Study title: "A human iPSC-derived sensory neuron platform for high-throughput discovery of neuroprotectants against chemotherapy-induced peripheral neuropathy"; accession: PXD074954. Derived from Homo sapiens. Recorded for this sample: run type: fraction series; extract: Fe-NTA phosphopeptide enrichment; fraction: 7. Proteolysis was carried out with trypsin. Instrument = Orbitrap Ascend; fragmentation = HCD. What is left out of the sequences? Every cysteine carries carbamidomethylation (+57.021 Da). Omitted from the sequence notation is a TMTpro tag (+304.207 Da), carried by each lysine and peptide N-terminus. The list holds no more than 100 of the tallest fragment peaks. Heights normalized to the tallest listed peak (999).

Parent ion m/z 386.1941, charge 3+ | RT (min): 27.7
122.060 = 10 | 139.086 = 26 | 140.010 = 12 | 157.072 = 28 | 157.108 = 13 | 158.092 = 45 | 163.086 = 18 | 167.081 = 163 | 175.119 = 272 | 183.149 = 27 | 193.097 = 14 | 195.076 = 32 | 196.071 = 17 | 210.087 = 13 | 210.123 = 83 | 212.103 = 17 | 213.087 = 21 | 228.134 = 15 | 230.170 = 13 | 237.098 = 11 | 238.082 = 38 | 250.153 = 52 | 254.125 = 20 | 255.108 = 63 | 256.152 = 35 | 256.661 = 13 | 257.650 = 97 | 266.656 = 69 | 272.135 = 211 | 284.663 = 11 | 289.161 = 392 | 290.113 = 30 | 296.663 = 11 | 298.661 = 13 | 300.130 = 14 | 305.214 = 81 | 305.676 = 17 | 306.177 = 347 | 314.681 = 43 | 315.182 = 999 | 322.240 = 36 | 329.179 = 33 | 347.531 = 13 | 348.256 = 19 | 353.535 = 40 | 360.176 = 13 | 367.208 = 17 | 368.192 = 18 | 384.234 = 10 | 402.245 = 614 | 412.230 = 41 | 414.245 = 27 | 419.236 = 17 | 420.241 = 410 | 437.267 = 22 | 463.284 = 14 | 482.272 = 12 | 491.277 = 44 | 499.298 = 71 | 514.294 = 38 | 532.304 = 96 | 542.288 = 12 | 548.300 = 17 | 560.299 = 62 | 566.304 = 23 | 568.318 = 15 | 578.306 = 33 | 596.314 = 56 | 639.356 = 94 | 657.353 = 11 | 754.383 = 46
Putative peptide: DAS[+79.9663]PINR
Match probability: 0.99
Other candidates: n/a
Molecular formula: C39[13C]7H79N12[15N]2O18P; Calculated monoisotopic mass: 1155.5610 Da; Precursor mass error: -0.5 ppm; Share of listed intensity explained: 46%; Cleavages seen: 6 of 6; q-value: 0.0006; Species: Homo sapiens
Peak annotations: 402.245 is y3; 420.241 is b1; 289.161 is y2; 175.119 is y1; 272.135 is y2-NH3; 639.356 is y6-H3PO4; 305.214 is whole tag; 499.298 is y4; 560.299 is b3-H3PO4; 250.153 is y4++; 158.092 is y1-NH3; 491.277 is b2; 353.535 is parent-H3PO4+++; 568.318 is y5-H3PO4; 228.134 is int(IN); 463.284 is a2; 157.108 is y1-H2O; 482.272 is y4-NH3; 657.353 is b4-H3PO4; 284.663 is y5-H3PO4++; 384.234 is y3-H2O